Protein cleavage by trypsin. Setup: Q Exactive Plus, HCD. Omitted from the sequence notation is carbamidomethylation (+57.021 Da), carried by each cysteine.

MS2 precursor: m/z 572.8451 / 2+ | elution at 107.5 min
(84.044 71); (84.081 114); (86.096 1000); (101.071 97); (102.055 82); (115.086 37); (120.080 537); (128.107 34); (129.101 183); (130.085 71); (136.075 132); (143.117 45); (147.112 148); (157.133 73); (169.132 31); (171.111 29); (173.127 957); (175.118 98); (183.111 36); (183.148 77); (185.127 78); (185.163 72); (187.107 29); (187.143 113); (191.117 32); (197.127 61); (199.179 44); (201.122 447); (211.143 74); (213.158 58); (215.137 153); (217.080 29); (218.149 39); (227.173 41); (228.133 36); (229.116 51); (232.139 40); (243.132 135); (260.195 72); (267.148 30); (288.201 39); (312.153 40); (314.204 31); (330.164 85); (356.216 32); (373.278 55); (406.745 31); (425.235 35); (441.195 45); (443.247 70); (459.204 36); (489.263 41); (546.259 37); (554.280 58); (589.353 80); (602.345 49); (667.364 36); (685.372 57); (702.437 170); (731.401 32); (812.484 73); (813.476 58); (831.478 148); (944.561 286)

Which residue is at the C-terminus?
The residue is lysine (K).

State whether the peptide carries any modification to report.
No, nothing to report.

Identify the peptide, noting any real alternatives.
TVLELSELIK
Reliability: 99%

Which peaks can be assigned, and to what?
147.112,y1
260.195,y2
373.278,y3
589.353,y5
702.437,y6
831.478,y7
944.561,y8
201.122,b2
314.204,b3
443.247,b4
129.101,y1-H2O
130.085,y1-NH3
183.111,b2-H2O
425.235,b4-H2O
173.127,a2
185.163,internal VL-CO
199.179,internal LI-CO
213.158,internal VL
215.137,internal LE-CO
217.080,internal SE
227.173,internal LI
243.132,internal LE
312.153,internal ELS-H2O
330.164,internal ELS
356.216,internal LEL
459.204,internal ELSE
84.044,imm E-H2O
84.081,imm K-NH3
86.096,imm L/I
102.055,imm E

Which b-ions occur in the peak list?
b2, b3 and b4.

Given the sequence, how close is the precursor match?
m/z calculated: 572.8448. Resulting error: +0.5 ppm.

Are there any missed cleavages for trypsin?
No, none.